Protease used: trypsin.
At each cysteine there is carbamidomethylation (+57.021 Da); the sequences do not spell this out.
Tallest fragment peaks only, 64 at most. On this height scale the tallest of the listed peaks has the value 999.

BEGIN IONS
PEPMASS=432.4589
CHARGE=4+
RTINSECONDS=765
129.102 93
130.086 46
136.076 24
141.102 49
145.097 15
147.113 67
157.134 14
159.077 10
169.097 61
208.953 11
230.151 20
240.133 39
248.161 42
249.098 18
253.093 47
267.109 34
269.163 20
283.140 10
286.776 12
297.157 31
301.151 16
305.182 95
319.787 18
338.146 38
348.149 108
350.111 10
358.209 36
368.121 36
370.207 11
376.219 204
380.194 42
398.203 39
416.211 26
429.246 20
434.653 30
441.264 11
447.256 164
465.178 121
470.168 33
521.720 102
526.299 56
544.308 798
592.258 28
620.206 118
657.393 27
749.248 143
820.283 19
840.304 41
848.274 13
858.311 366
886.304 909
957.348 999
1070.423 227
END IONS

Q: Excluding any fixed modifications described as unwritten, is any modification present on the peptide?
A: No, there is none to report.

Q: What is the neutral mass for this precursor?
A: It comes to 1725.806 Da, via (m/z − 1.00728) × 4.

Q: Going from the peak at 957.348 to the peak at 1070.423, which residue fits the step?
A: The gap amounts to 113.075; the matching residue is leucine or isoleucine (L/I) at residue mass 113.084.

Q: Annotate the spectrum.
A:
147.113 → y1
248.161 → y2
305.182 → y3
376.219 → y4
447.256 → y5
544.308 → y6
657.393 → y7
253.093 → b2
368.121 → b3
620.206 → b5
749.248 → b6
886.304 → b7
957.348 → b8
319.787 → b8+++
1070.423 → b9
592.258 → b10++
129.102 → y1-H2O
130.086 → y1-NH3
230.151 → y2-H2O
358.209 → y4-H2O
429.246 → y5-H2O
526.299 → y6-H2O
350.111 → b3-H2O
434.653 → b7-H2O++
470.168 → b8-H2O++
858.311 → a7
141.102 → int PA-CO
159.077 → int GT
169.097 → int PA
240.133 → int PAA
249.098 → int EH-H2O
267.109 → int EH
297.157 → int PAAG
301.151 → int AAGT
338.146 → int EHA
398.203 → int PAAGT

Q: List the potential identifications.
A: HDDHDEHAIIPAAGTK
Estimated confidence: 0.99
Other contenders: -

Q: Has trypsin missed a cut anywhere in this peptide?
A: None were missed.